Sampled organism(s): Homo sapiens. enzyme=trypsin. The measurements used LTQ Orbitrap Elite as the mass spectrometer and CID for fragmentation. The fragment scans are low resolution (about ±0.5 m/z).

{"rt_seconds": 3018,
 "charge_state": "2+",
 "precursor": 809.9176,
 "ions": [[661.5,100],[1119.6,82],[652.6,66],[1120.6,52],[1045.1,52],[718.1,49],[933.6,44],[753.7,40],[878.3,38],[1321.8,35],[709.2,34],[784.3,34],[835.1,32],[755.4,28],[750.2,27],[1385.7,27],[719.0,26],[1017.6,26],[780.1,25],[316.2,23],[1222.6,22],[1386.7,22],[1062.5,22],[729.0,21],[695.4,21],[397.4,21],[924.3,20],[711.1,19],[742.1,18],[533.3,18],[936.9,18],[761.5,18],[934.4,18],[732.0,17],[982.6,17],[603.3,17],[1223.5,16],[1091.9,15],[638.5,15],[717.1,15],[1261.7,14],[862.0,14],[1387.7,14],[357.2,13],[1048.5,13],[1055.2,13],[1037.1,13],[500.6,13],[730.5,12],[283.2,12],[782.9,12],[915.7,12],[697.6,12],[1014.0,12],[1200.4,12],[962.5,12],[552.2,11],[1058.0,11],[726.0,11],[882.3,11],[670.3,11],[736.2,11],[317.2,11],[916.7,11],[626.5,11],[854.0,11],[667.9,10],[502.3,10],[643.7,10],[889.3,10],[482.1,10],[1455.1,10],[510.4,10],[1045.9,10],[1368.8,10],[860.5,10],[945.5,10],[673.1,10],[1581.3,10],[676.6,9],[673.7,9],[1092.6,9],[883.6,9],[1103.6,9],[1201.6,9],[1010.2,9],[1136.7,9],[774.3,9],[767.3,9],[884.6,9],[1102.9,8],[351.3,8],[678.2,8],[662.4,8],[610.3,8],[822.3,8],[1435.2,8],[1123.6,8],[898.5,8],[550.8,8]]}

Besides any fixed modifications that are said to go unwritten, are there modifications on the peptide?
Yes, list oxidation on W4.

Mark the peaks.
397.4 → y3
510.4 → y4
638.5 → y5
695.4 → y6
933.6 → y8
1062.5 → y9
1119.6 → y10
1321.8 → y11
661.5 → y11^2
718.1 → y12^2
753.7 → y13^2
1222.6 → b11
1385.7 → b12
652.6 → y11-18^2
1092.6 → b10-17
1368.8 → b12-17
934.4 → y8 13C
1120.6 → y10 13C
1223.5 → b11 13C
1386.7 → b12 13C

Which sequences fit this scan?
LALW(ox)GEHTGQLYSK [fairly high, 90%]

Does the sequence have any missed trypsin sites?
No site was missed.

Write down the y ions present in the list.
y3, y4, y5, y6, y8, y9, y10, y11, y12 and y13.